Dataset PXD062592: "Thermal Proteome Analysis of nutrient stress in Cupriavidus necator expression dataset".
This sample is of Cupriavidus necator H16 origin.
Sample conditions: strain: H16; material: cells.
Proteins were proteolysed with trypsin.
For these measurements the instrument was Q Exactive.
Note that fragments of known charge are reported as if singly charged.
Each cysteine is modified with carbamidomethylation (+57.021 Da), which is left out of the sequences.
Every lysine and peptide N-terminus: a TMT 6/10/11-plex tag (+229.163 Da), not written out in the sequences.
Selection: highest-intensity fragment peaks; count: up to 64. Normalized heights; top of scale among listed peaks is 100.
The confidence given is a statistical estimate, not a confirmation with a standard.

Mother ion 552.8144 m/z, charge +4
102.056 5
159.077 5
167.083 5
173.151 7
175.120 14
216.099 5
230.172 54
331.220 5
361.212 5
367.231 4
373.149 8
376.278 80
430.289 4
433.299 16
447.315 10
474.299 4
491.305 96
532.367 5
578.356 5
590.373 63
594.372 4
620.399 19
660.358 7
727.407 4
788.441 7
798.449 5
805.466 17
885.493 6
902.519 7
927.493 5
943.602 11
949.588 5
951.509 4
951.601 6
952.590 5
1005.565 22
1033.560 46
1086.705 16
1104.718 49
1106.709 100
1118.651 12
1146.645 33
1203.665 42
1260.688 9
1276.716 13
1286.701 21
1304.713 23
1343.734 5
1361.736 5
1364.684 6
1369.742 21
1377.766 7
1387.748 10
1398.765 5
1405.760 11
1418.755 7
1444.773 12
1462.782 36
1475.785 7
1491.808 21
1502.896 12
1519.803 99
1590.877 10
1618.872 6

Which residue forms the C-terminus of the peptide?
Lysine, written K.

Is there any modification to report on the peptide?
The answer is no.

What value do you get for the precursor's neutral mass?
Subtract 1.00728 from the m/z and multiply the result by 4: 2207.228 Da.

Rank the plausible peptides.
{"HARPNPMLGTTGGVVDK": "high"}

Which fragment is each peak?
y1 (376.278), y2 (491.305), y3 (590.373), b1 (367.231), b3 (594.372), b5 (805.466), b6 (902.519), b7 (1033.560), b8 (1146.645), b9 (1203.665), b10 (1304.713), b11 (1405.760), b12 (1462.782), b13 (1519.803), b14 (1618.872), b5-NH3 (788.441), b6-NH3 (885.493), b10-H2O (1286.701), b11-H2O (1387.748), b12-H2O (1444.773), a7 (1005.565), a8 (1118.651), a10 (1276.716), a11 (1377.766), a13 (1491.808), a14 (1590.877), int GT (159.077), int TGG (216.099), cleaved tag (230.172)

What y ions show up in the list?
y1, y2 and y3.

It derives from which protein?
Large ribosomal subunit protein uL24 (rplX, Q0K630), residues 43 to 59.

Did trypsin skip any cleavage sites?
Count: 0.

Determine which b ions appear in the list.
b1, b3, b5, b6, b7, b8, b9, b10, b11, b12, b13 and b14.